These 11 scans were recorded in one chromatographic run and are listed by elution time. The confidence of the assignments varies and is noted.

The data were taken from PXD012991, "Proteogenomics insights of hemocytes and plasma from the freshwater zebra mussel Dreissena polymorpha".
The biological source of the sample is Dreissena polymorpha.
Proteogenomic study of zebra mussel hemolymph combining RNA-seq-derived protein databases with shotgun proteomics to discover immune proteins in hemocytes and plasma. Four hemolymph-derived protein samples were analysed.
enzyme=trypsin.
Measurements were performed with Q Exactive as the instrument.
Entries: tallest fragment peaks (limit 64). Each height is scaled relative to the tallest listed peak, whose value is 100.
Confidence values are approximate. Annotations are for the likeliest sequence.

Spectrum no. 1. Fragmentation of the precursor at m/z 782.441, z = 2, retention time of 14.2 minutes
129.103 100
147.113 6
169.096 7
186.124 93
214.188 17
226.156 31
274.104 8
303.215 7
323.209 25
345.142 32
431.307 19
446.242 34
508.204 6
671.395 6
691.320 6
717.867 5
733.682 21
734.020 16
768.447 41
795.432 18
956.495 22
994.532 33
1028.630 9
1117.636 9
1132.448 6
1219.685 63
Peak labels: 129.103 = y1-H2O+, 1219.685 = y11+, 768.447 = y7+, 446.242 = y4+, 994.532 = y9+, 323.209 = internal PKP, 795.432 = b8+, 1117.636 = b11+, 147.113 = y1+, 671.395 = y6+
Assignment: SAGKPKPEPPKPAMK with an M+1 precursor
Confidence: strong, 90%
PTMs: none
Molecular formula: C70H119N19O19S
Monoisotopic mass: 1561.8650 Da
Bonds covered: 6 of 14
Observed mass: 1562.867 Da (M+1 peak)
Residues the ladder does not order: S1-K4, P5-K6, P7-E8, P10-K11, P12-M14

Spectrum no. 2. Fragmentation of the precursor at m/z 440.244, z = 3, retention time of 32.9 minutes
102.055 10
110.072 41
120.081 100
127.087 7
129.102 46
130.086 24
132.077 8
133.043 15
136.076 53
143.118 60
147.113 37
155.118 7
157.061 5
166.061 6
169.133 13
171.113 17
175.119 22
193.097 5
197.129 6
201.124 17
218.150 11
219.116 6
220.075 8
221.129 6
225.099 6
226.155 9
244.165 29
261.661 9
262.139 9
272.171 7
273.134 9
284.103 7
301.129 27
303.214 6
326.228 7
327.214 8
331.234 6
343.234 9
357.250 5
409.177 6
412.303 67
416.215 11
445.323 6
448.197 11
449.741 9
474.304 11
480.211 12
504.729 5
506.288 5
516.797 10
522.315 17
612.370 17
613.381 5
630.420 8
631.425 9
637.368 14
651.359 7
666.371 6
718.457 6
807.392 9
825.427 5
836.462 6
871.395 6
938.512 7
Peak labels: 143.118 = a2+, 129.102 = y1-H2O+, 110.072 = H immonium, 147.113 = y1+, 130.086 = y1-NH3+, 171.113 = b2+, 612.370 = y6+, 516.797 = y10++, 343.234 = y3+, 836.462 = y8+
Assignment: GLDPVSHPTAPVK with an M+1 precursor
Confidence: strong, 95%
PTMs: none
Molecular formula: C59H96N16O18
Monoisotopic mass: 1316.7089 Da
Bonds covered: 6 of 12
Observed mass: 1317.710 Da (M+1 peak)
Residues the ladder does not order: G1-L2, P4-V5, S6-H7, P8-A10, P11-V12

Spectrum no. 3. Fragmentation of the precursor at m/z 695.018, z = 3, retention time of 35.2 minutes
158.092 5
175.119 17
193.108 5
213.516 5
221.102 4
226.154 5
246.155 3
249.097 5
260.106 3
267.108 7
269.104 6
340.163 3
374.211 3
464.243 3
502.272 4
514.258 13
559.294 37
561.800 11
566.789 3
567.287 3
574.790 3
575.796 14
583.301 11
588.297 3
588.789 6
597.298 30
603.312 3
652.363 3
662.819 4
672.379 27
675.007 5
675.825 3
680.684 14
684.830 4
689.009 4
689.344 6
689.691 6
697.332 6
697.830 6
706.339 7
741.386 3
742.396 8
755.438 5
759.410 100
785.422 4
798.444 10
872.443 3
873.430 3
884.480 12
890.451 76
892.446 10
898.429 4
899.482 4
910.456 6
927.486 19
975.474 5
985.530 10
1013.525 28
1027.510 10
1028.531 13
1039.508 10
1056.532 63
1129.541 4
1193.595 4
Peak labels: -
Assignment: unassigned
Observed mass: 2082.032 Da

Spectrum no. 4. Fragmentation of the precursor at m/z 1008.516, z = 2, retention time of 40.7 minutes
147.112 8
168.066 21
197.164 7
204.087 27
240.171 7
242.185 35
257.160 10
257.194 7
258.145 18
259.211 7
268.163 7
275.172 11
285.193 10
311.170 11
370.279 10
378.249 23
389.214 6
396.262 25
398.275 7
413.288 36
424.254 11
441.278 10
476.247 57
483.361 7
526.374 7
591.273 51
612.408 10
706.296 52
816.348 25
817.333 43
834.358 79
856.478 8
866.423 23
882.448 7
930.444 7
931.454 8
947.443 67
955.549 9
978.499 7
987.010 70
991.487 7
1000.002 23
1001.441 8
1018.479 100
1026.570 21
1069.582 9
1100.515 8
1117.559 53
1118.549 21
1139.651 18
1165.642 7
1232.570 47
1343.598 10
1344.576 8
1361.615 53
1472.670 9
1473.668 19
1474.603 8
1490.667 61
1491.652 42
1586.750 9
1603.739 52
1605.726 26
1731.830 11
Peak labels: 1018.479 = y9+, 834.358 = y7+, 947.443 = y8+, 1490.667 = y13+, 476.247 = y4+, 1117.559 = y10+, 1361.615 = y12+, 1603.739 = y14+, 706.296 = y6+, 591.273 = y5+, 1232.570 = y11+, 817.333 = y7-NH3+, 413.288 = b3+, 242.185 = internal KL, 816.348 = y7-H2O+, 396.262 = b3-NH3+, 1000.002 = prec-NH3++, 866.423 = y15++, 258.145 = y2-NH3+, 275.172 = y2+, 1731.830 = y15+, 257.160 = y2-H2O+, 285.193 = b2+, 1343.598 = y12-H2O+, 1472.670 = y13-H2O+, 1069.582 = b9+, 1001.441 = y9-NH3+, 147.112 = y1+, 1344.576 = y12-NH3+, 1100.515 = y10-NH3+, 882.448 = b7-NH3+, 257.194 = a2+, 1165.642 = b10-NH3+, 526.374 = b4+, 268.163 = b2-NH3+, 389.214 = y3+
Assignment: IK(carb)KLEEDVAIQDDSNQK
Confidence: moderate, 70%
Close rivals: (carb)-IKKLEEDVAIQDDSNQK [very weak, 10%]; IKK(carb)LEEDVAIQDDSNQK [very weak, 5%]
Observed mass: 2015.017 Da

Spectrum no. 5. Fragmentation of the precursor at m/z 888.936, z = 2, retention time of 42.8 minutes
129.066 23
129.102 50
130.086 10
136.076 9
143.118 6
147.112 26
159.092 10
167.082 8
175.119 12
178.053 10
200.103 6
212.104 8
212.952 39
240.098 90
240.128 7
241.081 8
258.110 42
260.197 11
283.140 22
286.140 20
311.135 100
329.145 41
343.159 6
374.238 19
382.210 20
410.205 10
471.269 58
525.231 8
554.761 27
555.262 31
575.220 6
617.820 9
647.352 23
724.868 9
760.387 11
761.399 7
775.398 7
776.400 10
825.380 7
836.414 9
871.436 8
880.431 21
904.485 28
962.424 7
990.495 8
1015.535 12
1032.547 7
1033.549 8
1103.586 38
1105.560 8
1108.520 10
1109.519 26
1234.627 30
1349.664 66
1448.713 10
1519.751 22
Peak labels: 311.135 = b3-H2O+, 240.098 = b2-H2O+, 1349.664 = y11+, 129.102 = y1-H2O+, 258.110 = b2+, 329.145 = b3+, 1103.586 = y9+, 1234.627 = y10+, 904.485 = y7+, 147.112 = y1+, 647.352 = y5+, 1519.751 = y13+, 880.431 = prec-NH3++, 286.140 = internal AVD, 374.238 = y3+, 1015.535 = y8-NH3+, 760.387 = y13++, 260.197 = y2+, 410.205 = b4-H2O+, 1448.713 = y12+, 776.400 = y6+, 130.086 = y1-NH3+, 724.868 = y12++, 617.820 = y10++, 525.231 = b5-H2O+, 1033.549 = y8+ M+1, 241.081 = b2-NH3+, 1032.547 = y8+, 200.103 = internal QA
Assignment: EQAVDMAQKEC(pam)VNLK
Confidence: moderate, 75%
Observed mass: 1775.857 Da

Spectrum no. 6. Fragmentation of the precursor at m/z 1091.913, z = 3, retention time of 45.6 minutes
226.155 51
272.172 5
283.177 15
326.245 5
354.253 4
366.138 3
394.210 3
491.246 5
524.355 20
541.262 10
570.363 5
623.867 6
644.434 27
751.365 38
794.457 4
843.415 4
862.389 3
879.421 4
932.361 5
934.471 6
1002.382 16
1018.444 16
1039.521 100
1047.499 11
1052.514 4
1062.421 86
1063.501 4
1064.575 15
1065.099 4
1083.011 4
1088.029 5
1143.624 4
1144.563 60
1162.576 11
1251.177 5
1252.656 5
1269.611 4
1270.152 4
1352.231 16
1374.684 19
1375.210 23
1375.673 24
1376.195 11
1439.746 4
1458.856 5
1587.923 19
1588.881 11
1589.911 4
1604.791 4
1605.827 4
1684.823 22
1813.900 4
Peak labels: 1144.563 = y10+, 751.365 = y6+, 1684.823 = y15+, 524.355 = b5+, 1587.923 = b15+, 1374.684 = y25++, 283.177 = internal GPK, 1064.575 = b20++, 1047.499 = y9+, 541.262 = internal PKDEA, 623.867 = b12++, 1458.856 = b14+, 1252.656 = b24-NH3++, 491.246 = y4+, 794.457 = b15++, 1269.611 = y23++, 879.421 = y7+, 354.253 = internal PKK, 862.389 = y7-NH3+, 394.210 = internal PPAQ
Assignment: IGPKKPLPDNVSIVEPKDEAPPAQPYSEQK with an M+2 precursor
Confidence: strong, 90%
PTMs: none
Molecular formula: C147H235N37O47
Monoisotopic mass: 3270.7136 Da
Bonds covered: 10 of 29
Observed mass: 3272.717 Da (M+2 peak)
Residues the ladder does not order: I1-K5, P6-L7, P8-S12, I13-V14, P16-A20, P22-A23, P25-Y26, S27-K30

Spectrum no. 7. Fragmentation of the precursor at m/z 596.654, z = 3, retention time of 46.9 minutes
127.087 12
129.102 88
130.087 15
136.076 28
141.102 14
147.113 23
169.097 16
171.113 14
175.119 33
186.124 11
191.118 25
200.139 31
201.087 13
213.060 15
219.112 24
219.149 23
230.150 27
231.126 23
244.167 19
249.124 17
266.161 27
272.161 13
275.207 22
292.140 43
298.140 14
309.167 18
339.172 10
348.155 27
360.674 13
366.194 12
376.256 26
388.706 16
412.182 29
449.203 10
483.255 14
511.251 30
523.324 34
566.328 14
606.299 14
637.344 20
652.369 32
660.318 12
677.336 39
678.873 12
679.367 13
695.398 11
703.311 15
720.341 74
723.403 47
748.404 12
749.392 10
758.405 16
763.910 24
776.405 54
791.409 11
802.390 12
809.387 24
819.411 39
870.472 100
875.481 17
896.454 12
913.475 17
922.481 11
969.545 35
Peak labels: 870.472 = y7+, 129.102 = y1-H2O+, 720.341 = b6+, 723.403 = y6+, 292.140 = b2-NH3+, 819.411 = b7+, 969.545 = y8+, 523.324 = y4+, 652.369 = y5+, 511.251 = internal PAENV, 412.182 = internal PAEN, 348.155 = internal FAE, 376.256 = y3+, 147.113 = y1+, 275.207 = y2+, 309.167 = b2+, 130.087 = y1-NH3+, 703.311 = b6-NH3+, 606.299 = b5+, 298.140 = internal PAE, 360.674 = b6++, 802.390 = b7-NH3+, 449.203 = internal AEFT
Assignment: K(carb)HPAENVVFAEFTKK
Confidence: strong, 85%
PTMs: carbamylation on K1
Molecular formula: C82H126N22O23
Monoisotopic mass: 1786.9366 Da
Bonds covered: 11 of 14
Observed mass: 1786.940 Da
Residues the ladder does not order: K1-H2, P3-E5

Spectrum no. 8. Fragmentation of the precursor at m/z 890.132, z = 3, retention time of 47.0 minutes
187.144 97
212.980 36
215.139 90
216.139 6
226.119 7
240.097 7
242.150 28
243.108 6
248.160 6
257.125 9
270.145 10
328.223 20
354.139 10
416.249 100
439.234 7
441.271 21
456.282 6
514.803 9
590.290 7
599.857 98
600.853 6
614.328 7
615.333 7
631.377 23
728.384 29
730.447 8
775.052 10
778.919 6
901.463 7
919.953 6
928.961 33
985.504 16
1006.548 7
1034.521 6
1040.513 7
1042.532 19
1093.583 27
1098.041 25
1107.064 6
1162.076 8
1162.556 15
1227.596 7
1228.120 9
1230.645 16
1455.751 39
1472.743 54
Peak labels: 416.249 = y4+, 187.144 = a2+, 215.139 = b2+, 1455.751 = y13+, 928.961 = y17++, 728.384 = y13++, 242.150 = internal LQ, 1093.583 = y10+, 1098.041 = y20-NH3++, 631.377 = y6+, 328.223 = b3+, 1042.532 = y19++, 1230.645 = y11+, 985.504 = y18++, 270.145 = internal PAT, 257.125 = internal QQ, 730.447 = y7+, 1162.076 = y21-NH3++, 226.119 = internal PQ, 1006.548 = y9+, 248.160 = y2+, 456.282 = b4+, 243.108 = internal QN, 919.953 = y17-H2O++
Assignment: TLLQQNLGDQTPQHSFEVSKPATK with an M+1 precursor
Confidence: very strong, 98%
PTMs: none
Molecular formula: C116H187N33O39
Monoisotopic mass: 2666.3664 Da
Bonds covered: 14 of 23
Observed mass: 2667.374 Da (M+1 peak)
Residues the ladder does not order: T1-L2, G8-T11, P12-Q13, F16-E17, S19-K20, P21-A22, T23-K24

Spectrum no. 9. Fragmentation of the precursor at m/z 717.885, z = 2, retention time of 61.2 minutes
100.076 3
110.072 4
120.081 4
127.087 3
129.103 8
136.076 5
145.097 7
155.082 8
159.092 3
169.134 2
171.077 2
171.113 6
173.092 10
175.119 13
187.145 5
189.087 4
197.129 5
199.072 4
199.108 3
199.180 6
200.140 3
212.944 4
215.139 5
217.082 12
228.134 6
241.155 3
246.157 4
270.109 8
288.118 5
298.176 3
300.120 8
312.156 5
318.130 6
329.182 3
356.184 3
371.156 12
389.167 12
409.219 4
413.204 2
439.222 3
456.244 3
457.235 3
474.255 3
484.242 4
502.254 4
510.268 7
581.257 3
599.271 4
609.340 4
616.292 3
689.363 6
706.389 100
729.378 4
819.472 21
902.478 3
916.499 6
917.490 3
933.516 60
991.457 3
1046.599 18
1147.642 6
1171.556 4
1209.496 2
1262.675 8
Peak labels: 706.389 = y6+, 933.516 = y8+, 819.472 = y7+, 1046.599 = y9+, 175.119 = y1+, 217.082 = internal TD, 371.156 = b4-H2O+, 389.167 = b4+, 173.092 = b2+, 155.082 = b2-H2O+, 300.120 = internal TDT-H2O, 1262.675 = y11+, 270.109 = b3-H2O+, 510.268 = y4+, 145.097 = a2+, 228.134 = internal LN, 1147.642 = y10+, 689.363 = y6-NH3+, 318.130 = internal TDT, 187.145 = internal TL-CO, 215.139 = internal TL, 136.076 = Y immonium, 197.129 = internal PV, 288.118 = b3+, 609.340 = y5+, 246.157 = y2+, 484.242 = b5-H2O+, 199.072 = internal TD-H2O, 599.271 = b6-NH3+, 409.219 = y3+, 729.378 = b7+, 189.087 = internal TD-CO, 502.254 = b5+, 200.140 = internal LN-CO, 329.182 = internal TLN, 616.292 = b6+, 298.176 = internal PVT, 474.255 = a5+, 169.134 = internal PV-CO
Assignment: ATDTLNLPVTYAR
Confidence: moderate, 75%
Observed mass: 1433.755 Da

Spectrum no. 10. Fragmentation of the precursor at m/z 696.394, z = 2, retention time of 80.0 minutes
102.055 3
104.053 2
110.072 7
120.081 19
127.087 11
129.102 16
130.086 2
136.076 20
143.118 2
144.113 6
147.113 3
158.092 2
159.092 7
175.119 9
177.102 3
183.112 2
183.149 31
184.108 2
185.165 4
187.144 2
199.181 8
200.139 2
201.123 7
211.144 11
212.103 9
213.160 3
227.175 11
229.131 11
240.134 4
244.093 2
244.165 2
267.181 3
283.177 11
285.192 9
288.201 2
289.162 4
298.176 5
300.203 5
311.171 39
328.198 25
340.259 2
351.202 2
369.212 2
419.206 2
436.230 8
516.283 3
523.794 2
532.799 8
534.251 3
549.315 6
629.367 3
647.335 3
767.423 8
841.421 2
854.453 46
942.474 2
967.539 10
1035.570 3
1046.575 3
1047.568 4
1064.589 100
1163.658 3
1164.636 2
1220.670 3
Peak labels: 1064.589 = y10+, 854.453 = y8+, 311.171 = b3-NH3+, 183.149 = internal PI-CO, 328.198 = b3+, 120.081 = F immonium, 229.131 = b2+, 211.144 = internal PI, 967.539 = y9+, 212.103 = b2-NH3+, 175.119 = y1+, 767.423 = y7+, 436.230 = y4+, 532.799 = y10++, 201.123 = internal IS, 549.315 = y5+, 144.113 = a1+, 298.176 = internal PIS, 300.203 = a3+, 289.162 = y3+, 1047.568 = y10-NH3+, 516.283 = internal PISAF, 1220.670 = y12+, 629.367 = internal PISAFI, 1163.658 = y11+, 1046.575 = y10-H2O+, 369.212 = internal PISA, 523.794 = y10-H2O++, 419.206 = y4-NH3+, 158.092 = y1-NH3+, 183.112 = internal IS-H2O
Assignment: K(carb)GVPISAFIFGGR
Confidence: moderate, 80%
Close rivals: (carb)-KGVPISAFIFGGR [very weak, 5%]
Observed mass: 1390.773 Da

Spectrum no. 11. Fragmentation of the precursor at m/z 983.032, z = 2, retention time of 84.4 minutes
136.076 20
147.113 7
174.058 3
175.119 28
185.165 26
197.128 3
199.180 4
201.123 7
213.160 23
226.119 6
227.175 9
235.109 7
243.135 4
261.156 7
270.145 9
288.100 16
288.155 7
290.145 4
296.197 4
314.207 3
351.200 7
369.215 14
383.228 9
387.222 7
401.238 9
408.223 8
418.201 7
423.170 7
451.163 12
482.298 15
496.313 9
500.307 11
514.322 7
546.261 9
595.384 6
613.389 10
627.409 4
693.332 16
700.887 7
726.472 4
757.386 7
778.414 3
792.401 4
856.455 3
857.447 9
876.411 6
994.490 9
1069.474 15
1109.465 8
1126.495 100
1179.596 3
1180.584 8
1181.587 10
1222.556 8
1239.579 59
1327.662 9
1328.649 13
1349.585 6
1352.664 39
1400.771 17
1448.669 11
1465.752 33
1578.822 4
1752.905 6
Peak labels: 1126.495 = y9+, 1239.579 = y10+, 1352.664 = y11+, 1465.752 = y12+, 175.119 = y1+, 185.165 = a2+, 213.160 = b2+, 693.332 = y5+, 482.298 = b5-H2O+, 1069.474 = y8+, 369.215 = b4-H2O+, 500.307 = b5+, 613.389 = b6+, 401.238 = internal ISSI, 227.175 = internal IL, 270.145 = internal ISS-H2O, 546.261 = y4+, 1109.465 = y9-NH3+, 1222.556 = y10-NH3+, 288.155 = internal ISS, 387.222 = b4+, 418.201 = y3+, 201.123 = internal IS, 595.384 = b6-H2O+, 1752.905 = y15+, 290.145 = y2+, 726.472 = b7+, 792.401 = y6+, 1578.822 = y13+, 296.197 = internal SIL-H2O, 199.180 = internal IL-CO, 314.207 = internal SIL
Assignment: VISSILLLGNM(diox)VFQQDR
Confidence: strong, 90%
PTMs: dioxidation on M11
Molecular formula: C86H145N23O27S
Monoisotopic mass: 1964.0401 Da
Bonds covered: 13 of 16
Observed mass: 1964.049 Da
Residues the ladder does not order: V1-I2, N10-M11